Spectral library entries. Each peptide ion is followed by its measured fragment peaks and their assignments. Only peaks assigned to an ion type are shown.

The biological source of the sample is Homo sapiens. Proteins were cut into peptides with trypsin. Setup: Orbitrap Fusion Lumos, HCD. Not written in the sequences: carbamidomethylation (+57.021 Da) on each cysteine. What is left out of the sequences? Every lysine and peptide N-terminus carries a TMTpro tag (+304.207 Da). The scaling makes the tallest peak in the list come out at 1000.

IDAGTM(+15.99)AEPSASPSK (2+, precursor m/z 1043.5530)
305.21;136 [intact tag]
390.30;147 [a1]
418.30;301 [b1]
451.32;172 [y1]
533.33;415 [b2]
538.35;45 [y2]
604.36;107 [b3]
635.40;765 [y3]
661.38;90 [b4]
722.44;340 [y4]
734.44;43 [a5]
762.43;143 [b5]
793.47;93 [y5]
845.47;46 [b6-CH4SO]
880.51;69 [y6]
909.47;96 [b6]
916.51;121 [b7-CH4SO]
959.55;58 [y7-H2O]
977.56;1000 [y7]
980.51;159 [b7]
1011.55;975 [precursor-CH4SO^2]
1034.54;100 [precursor-H2O^2]
1045.55;485 [b8-CH4SO]
1081.55;56 [a8]
1088.59;48 [y8-H2O]
1106.60;151 [y8]
1109.55;474 [b8]
1177.64;136 [y9]
1300.67;74 [b11-CH4SO]
1364.67;54 [b11]
1387.70;114 [b12-CH4SO]
1433.69;43 [b12-H2O]
1451.70;71 [b12]
1489.78;65 [y13-CH4SO]
1553.78;74 [y13]
1604.81;54 [y14-CH4SO]
1668.80;52 [y14]
Estimated confidence: 0.99

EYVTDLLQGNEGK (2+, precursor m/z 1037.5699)
305.21;227 [intact tag]
406.26;95 [a1]
434.26;579 [b1]
451.32;194 [y1]
508.34;499 [y2]
569.33;108 [a2]
597.32;438 [b2]
619.37;51 [y3-H2O]
637.38;226 [y3]
668.39;108 [a3]
696.39;530 [b3]
734.40;47 [y4-NH3]
751.43;176 [y4]
797.44;193 [b4]
808.45;767 [y5]
912.46;1000 [b5]
918.49;54 [y6-H2O]
919.48;244 [y6-NH3]
936.51;433 [y6]
997.55;79 [a6]
1025.55;654 [b6]
1028.56;159 [precursor-H2O^2]
1049.59;375 [y7]
1138.63;569 [b7]
1162.67;416 [y8]
1266.69;333 [b8]
1277.70;192 [y9]
1323.71;83 [b9]
1361.73;53 [y10-NH3]
1378.75;354 [y10]
1437.75;92 [b10]
1477.82;92 [y11]
1566.80;114 [b11]
1623.83;67 [b12]
1640.88;167 [y12]
Estimated confidence: 0.99